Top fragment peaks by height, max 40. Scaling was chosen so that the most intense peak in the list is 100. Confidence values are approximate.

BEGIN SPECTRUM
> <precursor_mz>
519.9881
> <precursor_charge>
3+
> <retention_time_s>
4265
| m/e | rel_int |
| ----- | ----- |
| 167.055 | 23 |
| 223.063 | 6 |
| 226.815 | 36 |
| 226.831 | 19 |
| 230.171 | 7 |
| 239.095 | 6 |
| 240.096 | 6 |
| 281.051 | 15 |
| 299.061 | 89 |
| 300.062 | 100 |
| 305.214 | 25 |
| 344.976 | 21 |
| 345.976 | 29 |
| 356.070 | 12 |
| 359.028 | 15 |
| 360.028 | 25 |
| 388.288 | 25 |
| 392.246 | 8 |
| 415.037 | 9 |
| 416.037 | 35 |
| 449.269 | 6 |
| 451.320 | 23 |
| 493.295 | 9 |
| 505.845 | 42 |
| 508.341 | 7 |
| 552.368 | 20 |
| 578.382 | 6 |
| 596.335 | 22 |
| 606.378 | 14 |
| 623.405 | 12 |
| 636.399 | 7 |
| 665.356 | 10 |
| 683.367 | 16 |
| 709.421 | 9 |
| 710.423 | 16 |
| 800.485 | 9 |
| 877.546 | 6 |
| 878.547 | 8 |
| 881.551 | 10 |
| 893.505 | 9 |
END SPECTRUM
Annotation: 451.320 is y1 +K[TMTpro], 552.368 is y2 +T, 392.246 is b1 +[TMTpro]-S, 596.335 is b3 +FG, 683.367 is b4 +S, 893.505 is b6 +PL, 665.356 is b4-H2O, 305.214 is intact tag
First choice: [TMTpro]-SFGSPLITK[TMTpro]
Confidence in the match: good
Mods: a TMTpro tag on the N-terminus and a TMTpro tag on K9 | Formula: C60[13C]14H122N12[15N]4O19 | Theoretical neutral mass: 1556.9423 Da | Error: +0.1 ppm | Explained intensity: 17% | Cleavages seen: 6 of 8 | Protein match: Chaperonin GroEL (groEL, Q6MRI1) | Protein positions: 42-50

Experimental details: Sample source (organism): Bdellovibrio bacteriovorus HD100. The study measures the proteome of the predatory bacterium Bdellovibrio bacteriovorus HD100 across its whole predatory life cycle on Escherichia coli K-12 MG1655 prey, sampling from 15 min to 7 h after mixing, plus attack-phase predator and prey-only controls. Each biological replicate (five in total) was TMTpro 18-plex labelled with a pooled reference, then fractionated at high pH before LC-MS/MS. Sample details: strain: HD100 and K-12 MG1655; material: cell pellet; genotype: wild type; medium: Ca/HEPES buffer. Enzymatic digestion was performed using trypsin. Analysis was carried out on Orbitrap Fusion Lumos.